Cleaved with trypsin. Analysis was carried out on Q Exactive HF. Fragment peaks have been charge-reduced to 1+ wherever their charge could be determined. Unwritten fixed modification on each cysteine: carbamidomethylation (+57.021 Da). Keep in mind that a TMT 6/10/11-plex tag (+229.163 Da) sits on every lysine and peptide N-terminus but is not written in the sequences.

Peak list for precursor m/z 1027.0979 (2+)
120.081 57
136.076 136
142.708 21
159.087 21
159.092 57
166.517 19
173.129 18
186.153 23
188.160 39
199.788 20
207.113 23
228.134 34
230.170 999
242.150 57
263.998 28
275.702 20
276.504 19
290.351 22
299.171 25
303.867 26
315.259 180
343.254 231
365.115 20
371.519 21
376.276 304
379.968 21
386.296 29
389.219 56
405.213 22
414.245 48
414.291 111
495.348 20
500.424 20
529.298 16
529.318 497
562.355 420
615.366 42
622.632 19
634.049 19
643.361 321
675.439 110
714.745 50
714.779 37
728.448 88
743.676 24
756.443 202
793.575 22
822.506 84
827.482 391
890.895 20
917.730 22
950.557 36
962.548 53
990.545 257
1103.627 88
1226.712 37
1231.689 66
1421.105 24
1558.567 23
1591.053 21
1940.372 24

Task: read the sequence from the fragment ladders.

Taking the precursor at m/z 1027.0979 with its charge of 2+, we get a neutral mass of 2052.181 Da.

From the C-terminus, the y series, with water plus one proton (19.018) as its origin:
y1 376.276: +357.258 = K(+229.16)
y2 562.355: +186.079 = W
y3 675.439: +113.084 = L/I
y4 822.506: +147.067 = F
y5 950.557: +128.051 = Q
y7 1226.712: +276.155 = a gap that fits L/I + Y (order open)
Last y ion to MH+: 826.48 = unidentified residues

b ladder as read from the N-terminus, with a proton (1.007) as the base:
b1 343.254: +342.247 = L/I with the terminal +229.16
b2 414.291: +71.037 = A
b3 529.318: +115.027 = D
b4 643.361: +114.043 = N
b5 756.443: +113.082 = L/I
b6 827.482: +71.039 = A
b7 990.545: +163.063 = Y
b8 1103.627: +113.082 = L/I
b9 1231.689: +128.062 = Q

Result: LADNLAYLQFIWK, 2052.181 Da (calculated). The masses do not tell L from I, so that choice is not read from the ladders.

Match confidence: 99%
Annotation:
  120.081 Imm-F
  136.076 Imm-Y
  159.092 Imm-W
  228.134 internal NL
  230.170 cleaved tag
  242.150 internal LQ
  299.171 internal NLA
  315.259 a1
  343.254 b1
  376.276 y1
  386.296 a2
  389.219 internal LQF
  405.213 internal YLQ
  414.291 b2
  529.318 b3
  562.355 y2
  615.366 a4
  643.361 b4
  675.439 y3
  728.448 a5
  756.443 b5
  822.506 y4
  827.482 b6
  950.557 y5
  962.548 a7
  990.545 b7
  1103.627 b8
  1226.712 y7
  1231.689 b9